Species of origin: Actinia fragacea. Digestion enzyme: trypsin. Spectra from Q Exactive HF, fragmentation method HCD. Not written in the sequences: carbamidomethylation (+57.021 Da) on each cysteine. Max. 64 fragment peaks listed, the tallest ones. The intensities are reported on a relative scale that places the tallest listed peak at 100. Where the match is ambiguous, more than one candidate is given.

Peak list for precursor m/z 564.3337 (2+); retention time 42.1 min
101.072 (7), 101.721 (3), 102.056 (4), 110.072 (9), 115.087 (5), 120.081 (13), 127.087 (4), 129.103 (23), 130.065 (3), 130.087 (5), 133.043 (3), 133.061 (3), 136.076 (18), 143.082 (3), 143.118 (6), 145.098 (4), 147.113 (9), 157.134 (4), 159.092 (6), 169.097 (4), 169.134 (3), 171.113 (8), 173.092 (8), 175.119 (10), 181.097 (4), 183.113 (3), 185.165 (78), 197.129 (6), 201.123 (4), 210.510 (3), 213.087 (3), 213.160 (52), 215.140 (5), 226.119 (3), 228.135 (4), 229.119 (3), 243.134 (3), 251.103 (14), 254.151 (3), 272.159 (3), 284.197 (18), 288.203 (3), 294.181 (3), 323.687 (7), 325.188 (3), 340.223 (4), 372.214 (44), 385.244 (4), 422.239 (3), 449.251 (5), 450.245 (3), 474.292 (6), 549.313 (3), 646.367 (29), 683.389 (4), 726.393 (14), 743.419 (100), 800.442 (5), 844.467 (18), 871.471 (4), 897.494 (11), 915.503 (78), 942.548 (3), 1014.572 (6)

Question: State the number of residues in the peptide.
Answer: 10 residues in total.

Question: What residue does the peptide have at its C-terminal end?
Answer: R, that is, arginine.

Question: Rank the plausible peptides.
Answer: IVATPPVQFR (prob. 99%)

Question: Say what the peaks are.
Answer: imm Q = 101.072; imm F = 120.081; internal VA-CO = 143.118; internal AT-CO = 145.098; internal PV-CO = 169.134; internal VA = 171.113; internal AT = 173.092; y1+ = 175.119; a2+ = 185.165; internal PV = 197.129; b2+ = 213.160; internal VQ = 228.135; internal VAT-H2O = 254.151; internal VAT = 272.159; b3+ = 284.197; internal PPV = 294.181; y5++ = 323.687; internal PVQ = 325.188; y6++ = 372.214; b4+ = 385.244; internal PPVQ = 422.239; y8-H2O++ = 449.251; y3+ = 450.245; y4+ = 549.313; y5+ = 646.367; y6-NH3+ = 726.393; y6+ = 743.419; y7+ = 844.467; y8-H2O+ = 897.494; y8+ = 915.503; y9+ = 1014.572

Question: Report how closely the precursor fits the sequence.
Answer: Compared with the calculated m/z (564.3322), the error amounts to +2.6 ppm.